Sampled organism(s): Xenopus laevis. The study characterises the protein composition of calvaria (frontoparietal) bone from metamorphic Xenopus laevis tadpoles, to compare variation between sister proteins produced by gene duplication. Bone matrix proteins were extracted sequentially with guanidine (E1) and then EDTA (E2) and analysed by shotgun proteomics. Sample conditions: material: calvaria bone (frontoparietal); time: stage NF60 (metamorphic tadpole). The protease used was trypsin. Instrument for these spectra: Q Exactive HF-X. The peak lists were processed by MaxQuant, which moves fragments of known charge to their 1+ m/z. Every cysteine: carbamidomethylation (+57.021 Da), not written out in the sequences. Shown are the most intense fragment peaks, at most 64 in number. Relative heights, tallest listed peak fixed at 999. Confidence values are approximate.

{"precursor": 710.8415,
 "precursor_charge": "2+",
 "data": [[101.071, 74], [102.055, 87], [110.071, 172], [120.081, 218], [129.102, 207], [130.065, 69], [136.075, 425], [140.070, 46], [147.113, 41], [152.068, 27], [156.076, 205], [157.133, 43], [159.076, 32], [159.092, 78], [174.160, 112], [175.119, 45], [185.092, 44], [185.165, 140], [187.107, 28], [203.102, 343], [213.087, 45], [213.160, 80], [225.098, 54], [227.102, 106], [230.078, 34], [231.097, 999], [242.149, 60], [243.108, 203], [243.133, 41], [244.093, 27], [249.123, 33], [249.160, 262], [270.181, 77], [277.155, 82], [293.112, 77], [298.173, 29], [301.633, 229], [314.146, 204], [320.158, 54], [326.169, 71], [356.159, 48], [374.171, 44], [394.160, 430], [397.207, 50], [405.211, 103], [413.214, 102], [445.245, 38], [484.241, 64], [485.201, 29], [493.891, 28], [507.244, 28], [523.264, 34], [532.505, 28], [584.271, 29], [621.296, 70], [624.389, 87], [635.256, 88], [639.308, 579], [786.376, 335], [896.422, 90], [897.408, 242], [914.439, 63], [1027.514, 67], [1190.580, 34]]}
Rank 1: TEYIQFPEVASH
Confidence: 0.99
Modified residues: none
Elemental formula: C65H93N15O21
Theoretical neutral mass: 1419.6670 Da
Error: +1.0 ppm
Cleavages seen: 9 of 11
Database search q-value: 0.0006
Precursor neutral mass: 1419.668 Da
Order taken from the database: T1-E2, P7-E8
Peak labels: 156.076 = y(1); 243.108 = y(2); 314.146 = y(3); 413.214 = y(4); 639.308 = y(6); 320.158 = y(6) 2+; 786.376 = y(7); 914.439 = y(8); 1027.514 = y(9); 1190.580 = y(10); 231.097 = b(2); 394.160 = b(3); 507.244 = b(4); 225.098 = y(2)-H2O; 621.296 = y(6)-H2O; 896.422 = y(8)-H2O; 897.408 = y(8)-NH3; 213.087 = b(2)-H2O; 203.102 = a(2); 159.076 = internal AS; 227.102 = internal PE; 242.149 = internal IQ; 249.160 = internal YI-CO; 277.155 = internal YI; 293.112 = internal EY; 326.169 = internal PEV; 356.159 = internal FPE-H2O; 374.171 = internal FPE; 397.207 = internal PEVA; 405.211 = internal YIQ; 484.241 = internal PEVAS; 101.071 = Q immonium; 102.055 = E immonium; 110.071 = H immonium; 120.081 = F immonium; 136.075 = Y immonium